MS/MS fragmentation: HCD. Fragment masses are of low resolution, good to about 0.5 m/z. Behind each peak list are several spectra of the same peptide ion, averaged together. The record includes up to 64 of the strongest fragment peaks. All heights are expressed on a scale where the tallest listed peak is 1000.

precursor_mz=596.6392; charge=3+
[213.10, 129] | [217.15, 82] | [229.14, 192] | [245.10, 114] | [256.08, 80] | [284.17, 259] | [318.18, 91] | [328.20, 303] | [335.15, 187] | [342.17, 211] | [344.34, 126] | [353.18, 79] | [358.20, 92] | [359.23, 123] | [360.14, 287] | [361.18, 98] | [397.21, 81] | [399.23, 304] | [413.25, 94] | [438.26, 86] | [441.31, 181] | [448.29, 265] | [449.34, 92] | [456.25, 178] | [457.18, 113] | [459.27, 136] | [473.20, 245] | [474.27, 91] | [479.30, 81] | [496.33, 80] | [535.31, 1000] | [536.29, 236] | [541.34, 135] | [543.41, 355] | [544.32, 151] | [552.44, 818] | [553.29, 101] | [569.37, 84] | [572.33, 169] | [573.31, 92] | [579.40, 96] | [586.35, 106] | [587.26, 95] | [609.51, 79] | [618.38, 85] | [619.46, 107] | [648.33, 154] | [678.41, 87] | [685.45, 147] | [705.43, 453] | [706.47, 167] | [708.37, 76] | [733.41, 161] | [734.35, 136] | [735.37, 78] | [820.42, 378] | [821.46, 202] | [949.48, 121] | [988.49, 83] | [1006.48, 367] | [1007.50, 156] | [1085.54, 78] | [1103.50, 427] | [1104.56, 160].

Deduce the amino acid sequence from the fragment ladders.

Neutral precursor mass: 1786.896 Da, from m/z 596.6392 at charge 3+.

Reading the y ions from the C-terminus, with water plus a proton (19.018) as the start:
y? 335.15: +316.13 = unidentified residues
y? 448.29: +113.14 = L/I
y? 535.31: +87.02 = S
y? 648.33: +113.02 = L/I
y? 705.43: +57.10 = G
y? 820.42: +114.99 = D
y? 949.48: +129.06 = E
y? 1006.48: +57.00 = G
y? 1103.50: +97.02 = P
Difference between MH+ and the last y ion: 684.40 = unidentified residues

b fragments, read from the N-terminus, starting with one proton (1.007):
b2 213.10: +212.09 = a gap that could be D + P, or L/I + V
b3 328.20: +115.10 = D
b4 441.31: +113.11 = L/I
b5 572.33: +131.02 = M
b6 685.45: +113.12 = L/I

That gives [212.09]DLMLPGEDGLSL[316.13]; these steps do not settle the rest. L is written for L/I.

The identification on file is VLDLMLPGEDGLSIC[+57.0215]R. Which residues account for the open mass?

VL accounts for the 212.09 gap (calc. 212.152).
C[+57.0215]R accounts for the 316.13 gap (calc. 316.132).
Peptide mass: 1786.896 Da (calculated).

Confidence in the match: 0.99
Annotated peaks: [(213.10, "b2"), (318.18, "y2-NH3"), (328.20, "b3"), (335.15, "y2"), (353.18, "y6++"), (413.25, "a4"), (441.31, "b4"), (448.29, "y3"), (449.34, "y3 iso1"), (535.31, "y4"), (536.29, "y4 iso1"), (543.41, "y10-H2O++"), (552.44, "y10++"), (572.33, "b5"), (618.38, "b12-H2O++"), (648.33, "y5"), (685.45, "b6"), (705.43, "y6"), (706.47, "y6 iso1"), (820.42, "y7"), (821.46, "y7 iso1"), (949.48, "y8"), (988.49, "y9-H2O"), (1006.48, "y9"), (1007.50, "y9 iso1"), (1085.54, "y10-H2O"), (1103.50, "y10"), (1104.56, "y10 iso1")]